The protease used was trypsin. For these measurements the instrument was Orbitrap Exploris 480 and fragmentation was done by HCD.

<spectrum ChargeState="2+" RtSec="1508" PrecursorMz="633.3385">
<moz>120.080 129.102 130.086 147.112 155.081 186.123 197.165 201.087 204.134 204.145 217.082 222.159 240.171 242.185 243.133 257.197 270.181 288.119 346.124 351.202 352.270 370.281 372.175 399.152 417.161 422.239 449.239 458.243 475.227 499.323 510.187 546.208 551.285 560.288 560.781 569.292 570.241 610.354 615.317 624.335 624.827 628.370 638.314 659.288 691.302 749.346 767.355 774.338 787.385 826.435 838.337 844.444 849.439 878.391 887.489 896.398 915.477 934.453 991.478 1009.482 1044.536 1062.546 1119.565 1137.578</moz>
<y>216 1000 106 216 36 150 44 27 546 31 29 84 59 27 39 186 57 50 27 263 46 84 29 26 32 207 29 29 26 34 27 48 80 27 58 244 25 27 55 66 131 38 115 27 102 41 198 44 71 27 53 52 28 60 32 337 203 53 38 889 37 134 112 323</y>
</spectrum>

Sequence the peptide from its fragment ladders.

The uncharged mass of the precursor at m/z 633.3385 (2+) is 1264.662 Da.

y-ion series, C-terminus onward, starting at 19.018 (water plus a proton):
y1 147.112: +128.094 = K
y2 204.134: +57.022 = G
y3 351.202: +147.068 = F
y4 422.239: +71.037 = A
y5 551.285: +129.046 = E
y6 638.314: +87.029 = S
y7 767.355: +129.041 = E
y8 896.398: +129.043 = E
y9 1009.482: +113.084 = L/I
y10 1137.578: +128.096 = K
Remainder from the last y ion to MH+: 128.09 = K

The b ions, taken from the N-terminus, build up from a proton (1.007):
b2 257.197: +256.190 = possibly K + K
b3 370.281: +113.084 = L/I
b4 499.323: +129.042 = E
b5 628.370: +129.047 = E
b7 844.444: +216.074 = a gap consistent with D + T, or E + S
b8 915.477: +71.033 = A
b9 1062.546: +147.069 = F
b10 1119.565: +57.019 = G
From the last b ion to the whole peptide (MH+, less water): 128.09 = K

Spectrum assigned to KKLEESEAFGK (calc. 1264.666 Da). Caveat: nothing in these steps tells L from I.

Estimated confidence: confident, 99%
Interpreted peaks:
147.112 → y1
204.134 → y2
351.202 → y3
422.239 → y4
551.285 → y5
638.314 → y6
767.355 → y7
896.398 → y8
1009.482 → y9
1137.578 → y10
569.292 → y10^2
257.197 → b2
370.281 → b3
499.323 → b4
628.370 → b5
844.444 → b7
915.477 → b8
458.243 → b8^2
1062.546 → b9
1119.565 → b10
560.288 → b10^2
129.102 → y1-H2O
130.086 → y1-NH3
186.123 → y2-H2O
749.346 → y7-H2O
878.391 → y8-H2O
991.478 → y9-H2O
560.781 → y10-NH3^2
240.171 → b2-NH3
352.270 → b3-H2O
610.354 → b5-H2O
826.435 → b7-H2O
449.239 → b8-H2O^2
1044.536 → b9-H2O
624.335 → p-H2O^2
624.827 → p-NH3^2
201.087 → internal EA
217.082 → internal ES
242.185 → internal KL
243.133 → internal LE
288.119 → internal SEA
346.124 → internal EES
372.175 → internal LEE
417.161 → internal ESEA
120.080 → immonium F